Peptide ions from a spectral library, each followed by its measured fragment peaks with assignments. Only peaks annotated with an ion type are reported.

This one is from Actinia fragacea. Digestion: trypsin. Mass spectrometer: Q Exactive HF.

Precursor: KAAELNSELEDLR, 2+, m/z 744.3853
175.118|19 y1
200.138|10 b2
288.202|100 y2
400.216|9 b4
403.227|10 y3
485.305|9 a5
513.300|11 b5
645.356|12 y5
735.872|16 parent-NH3(2+)
774.391|9 y6
861.428|22 y7
975.469|44 y8
1088.553|39 y9
1200.566|27 b11
1217.594|25 y10
1288.633|44 y11
1359.670|31 y12
Confidence: 99%

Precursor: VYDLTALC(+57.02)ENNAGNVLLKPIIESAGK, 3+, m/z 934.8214
129.102|18 y1-H2O
136.075|41 immonium Y
147.113|14 y1
204.133|20 y2
229.117|16 internal DL
235.143|56 a2
263.137|24 b2
279.095|13 internal YD
362.200|17 y4
378.164|90 b3
404.121|13 internal C(+57.02)EN
604.326|16 y6
812.464|17 y16(2+)
814.465|100 y8
942.552|32 y9
1005.511|16 y19-NH3(2+)
1014.022|31 y19(2+)
1055.638|24 y10
1070.577|47 y20(2+)
1106.086|49 y21(2+)
1156.605|31 b21(2+)
1168.720|23 y11
1438.851|13 y14
1509.887|14 y15
Confidence: 90%

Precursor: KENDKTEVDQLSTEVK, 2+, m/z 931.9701
129.102|74 y1-H2O
147.112|40 y1
240.134|27 b2-H2O
244.129|52 internal DK
246.181|59 y2
476.269|39 y4
487.214|65 b4
563.301|49 y5
615.308|35 b5
676.383|25 y6
803.390|26 y14(2+)
804.445|29 y7
809.382|26 b14(2+)
809.882|33 b14(2+) isotope
845.403|32 b7
858.916|48 b15(2+)
867.914|31 y15(2+)
919.470|53 y8
922.960|100 parent-H2O(2+)
944.470|41 b8
1018.544|32 y9
1059.492|59 b9
1147.589|34 y10
1248.630|77 y11
1376.715|46 y12
1617.761|38 b14
Confidence: 99%

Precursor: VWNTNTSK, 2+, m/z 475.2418
129.102|75 y1-H2O
130.086|27 y1-NH3
147.112|34 y1
159.091|24 immonium W
216.097|22 internal NT
234.143|12 y2
258.159|45 a2
286.154|21 b2
335.191|13 y3
417.189|10 y7-NH3(2+)
449.234|11 y4
550.280|26 y5
646.312|24 y6-H2O
647.296|25 y6-NH3
664.322|100 y6
833.375|11 y7-NH3
850.402|44 y7
Confidence: 99%